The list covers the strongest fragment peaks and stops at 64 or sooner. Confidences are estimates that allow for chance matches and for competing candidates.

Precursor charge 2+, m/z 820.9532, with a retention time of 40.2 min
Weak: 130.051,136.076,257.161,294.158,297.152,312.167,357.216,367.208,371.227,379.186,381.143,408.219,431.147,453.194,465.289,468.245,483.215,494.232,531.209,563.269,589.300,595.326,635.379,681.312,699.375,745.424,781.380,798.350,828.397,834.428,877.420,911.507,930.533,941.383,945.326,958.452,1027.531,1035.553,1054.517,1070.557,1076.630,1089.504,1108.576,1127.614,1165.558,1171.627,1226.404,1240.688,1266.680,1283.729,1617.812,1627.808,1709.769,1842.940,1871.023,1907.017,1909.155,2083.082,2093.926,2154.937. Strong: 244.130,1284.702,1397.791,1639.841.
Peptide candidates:
* [-17.0265]-QPLGPSSLAVHTILPQ: 0.90
PTMs: cyclisation to pyroglutamate on the N-terminus | Formula: C75H121N19O22 | Monoisotopic mass: 1639.8934 Da | Mass error: -0.9 ppm | Explained intensity: 44% | Cleavages seen: 7 of 15 | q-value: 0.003 | From protein: Neurogenic locus notch homolog protein 1 (NOTCH1, P46531) | Protein positions: 2444-2459 | Order not fixed by the main ion series: Q1-G4, P5-S6, S7-A9, V10-H11, P15-Q16
Peaks accounted for: b14 = 1397.791 | y2 = 244.130 | b13 = 1284.702 | b13-H2O = 1266.680 | b9 = 834.428 | b12 = 1171.627 | y3 = 357.216 | b14^2+ = 699.375 | b4 = 379.186 | b6 = 563.269 | b11 = 1070.557 | internal SLAV = 371.227 | internal HTIL = 465.289 | y1-NH3 = 130.051

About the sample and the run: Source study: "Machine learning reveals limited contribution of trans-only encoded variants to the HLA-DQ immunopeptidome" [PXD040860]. organism=Homo sapiens. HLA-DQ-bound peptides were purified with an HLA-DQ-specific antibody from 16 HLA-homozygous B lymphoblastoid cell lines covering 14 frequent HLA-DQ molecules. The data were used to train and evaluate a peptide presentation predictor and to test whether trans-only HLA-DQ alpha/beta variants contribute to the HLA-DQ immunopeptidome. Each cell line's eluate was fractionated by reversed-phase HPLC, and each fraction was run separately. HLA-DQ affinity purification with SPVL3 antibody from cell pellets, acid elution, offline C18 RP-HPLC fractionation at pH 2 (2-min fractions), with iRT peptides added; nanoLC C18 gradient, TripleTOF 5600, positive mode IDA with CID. Recorded for this sample: run type: fraction series; strain: IHW09052; material: HLA-homozygous B lymphoblastoid cells; medium: RPMI with 15% fetal bovine serum and sodium pyruvate; extract: HLA-DQ-bound peptides (SPVL3 antibody affinity eluate); fraction: RP-HPLC fraction 25. The analysis was done without digesting the sample with a protease. The mass spectrometer was TripleTOF 5600.